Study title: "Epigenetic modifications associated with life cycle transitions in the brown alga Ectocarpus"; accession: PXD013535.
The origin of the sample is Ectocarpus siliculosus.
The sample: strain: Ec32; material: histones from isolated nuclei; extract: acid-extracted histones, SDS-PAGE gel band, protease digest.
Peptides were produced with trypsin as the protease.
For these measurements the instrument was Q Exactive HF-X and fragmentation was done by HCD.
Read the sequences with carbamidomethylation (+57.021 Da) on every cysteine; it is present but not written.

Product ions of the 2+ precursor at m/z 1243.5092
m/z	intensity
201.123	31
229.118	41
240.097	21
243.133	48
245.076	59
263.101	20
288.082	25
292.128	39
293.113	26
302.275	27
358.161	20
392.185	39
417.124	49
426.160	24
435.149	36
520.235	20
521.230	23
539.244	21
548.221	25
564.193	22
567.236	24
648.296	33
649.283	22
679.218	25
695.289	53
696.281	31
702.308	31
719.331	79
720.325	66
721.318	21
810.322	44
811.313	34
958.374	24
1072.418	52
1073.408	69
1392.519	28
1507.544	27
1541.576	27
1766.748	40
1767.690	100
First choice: DLYQQAPQ(+0.98)GGPEEDFDFGDDEL
Match confidence: 50%
Not ruled out: DLYQ(+0.98)QAPQGGPEEDFDFGDDEL 15%; DLYQQ(+0.98)APQGGPEEDFDFGDDEL 15%
The doubt is over which residue is modified.
Neutral mass: 2485.004 Da
Assigned peaks (top candidate): y16+ at 1767.69, b6+ at 719.33, internal ED at 245.08, y6+ at 695.29, y9+ at 1072.42, internal GDDE at 417.12, y2-H2O+ at 243.13, y7+ at 810.32, b2+ at 229.12, internal YQ at 292.13, b3+ at 392.19, internal DFGD at 435.15, b5+ at 648.30, a2+ at 201.12, b6-NH3+ at 702.31, y14+ at 1541.58, internal GDD at 288.08, y5+ at 548.22, b4+ at 520.24, internal DF at 263.10, y3-H2O+ at 358.16